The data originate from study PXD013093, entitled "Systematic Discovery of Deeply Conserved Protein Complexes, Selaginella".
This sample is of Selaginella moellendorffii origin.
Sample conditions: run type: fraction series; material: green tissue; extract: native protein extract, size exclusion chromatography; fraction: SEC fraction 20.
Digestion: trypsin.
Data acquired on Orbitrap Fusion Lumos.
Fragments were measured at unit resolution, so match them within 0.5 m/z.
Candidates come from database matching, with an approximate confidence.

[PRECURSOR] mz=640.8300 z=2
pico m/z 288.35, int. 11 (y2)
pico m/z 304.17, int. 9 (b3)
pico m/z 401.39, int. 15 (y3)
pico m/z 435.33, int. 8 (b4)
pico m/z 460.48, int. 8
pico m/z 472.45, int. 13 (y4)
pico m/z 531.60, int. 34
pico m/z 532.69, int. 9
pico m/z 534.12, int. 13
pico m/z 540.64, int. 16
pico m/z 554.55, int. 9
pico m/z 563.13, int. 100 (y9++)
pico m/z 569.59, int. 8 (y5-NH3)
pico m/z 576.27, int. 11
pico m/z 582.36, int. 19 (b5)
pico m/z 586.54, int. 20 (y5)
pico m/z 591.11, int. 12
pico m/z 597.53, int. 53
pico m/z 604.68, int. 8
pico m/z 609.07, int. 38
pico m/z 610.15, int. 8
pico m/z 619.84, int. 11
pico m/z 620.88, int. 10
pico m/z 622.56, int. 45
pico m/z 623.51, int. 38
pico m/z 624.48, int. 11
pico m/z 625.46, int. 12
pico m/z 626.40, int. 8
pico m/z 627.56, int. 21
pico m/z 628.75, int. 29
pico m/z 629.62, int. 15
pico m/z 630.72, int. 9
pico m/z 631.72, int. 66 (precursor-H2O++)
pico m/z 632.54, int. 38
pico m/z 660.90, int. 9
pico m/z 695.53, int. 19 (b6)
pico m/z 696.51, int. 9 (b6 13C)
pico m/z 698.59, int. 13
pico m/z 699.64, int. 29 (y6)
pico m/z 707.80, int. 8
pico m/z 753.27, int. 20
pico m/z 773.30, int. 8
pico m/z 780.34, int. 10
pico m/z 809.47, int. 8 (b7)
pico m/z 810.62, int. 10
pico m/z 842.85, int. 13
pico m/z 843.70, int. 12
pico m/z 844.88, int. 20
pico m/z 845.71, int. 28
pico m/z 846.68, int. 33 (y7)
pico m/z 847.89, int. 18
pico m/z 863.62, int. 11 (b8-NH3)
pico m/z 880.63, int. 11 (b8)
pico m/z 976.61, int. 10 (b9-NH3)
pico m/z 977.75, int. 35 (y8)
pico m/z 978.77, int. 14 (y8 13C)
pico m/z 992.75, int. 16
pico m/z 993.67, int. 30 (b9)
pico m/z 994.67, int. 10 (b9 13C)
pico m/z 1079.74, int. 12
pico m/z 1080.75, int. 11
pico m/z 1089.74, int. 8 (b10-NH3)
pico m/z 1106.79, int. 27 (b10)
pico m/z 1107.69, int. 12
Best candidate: GVM(+15.99)MM(+15.99)LNALIR, 0.95
Elemental formula: C53H97N15O15S3; Precursor mass error: +0.3 ppm; Bonds covered: 9 of 10; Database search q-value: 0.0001; Species: Selaginella moellendorffii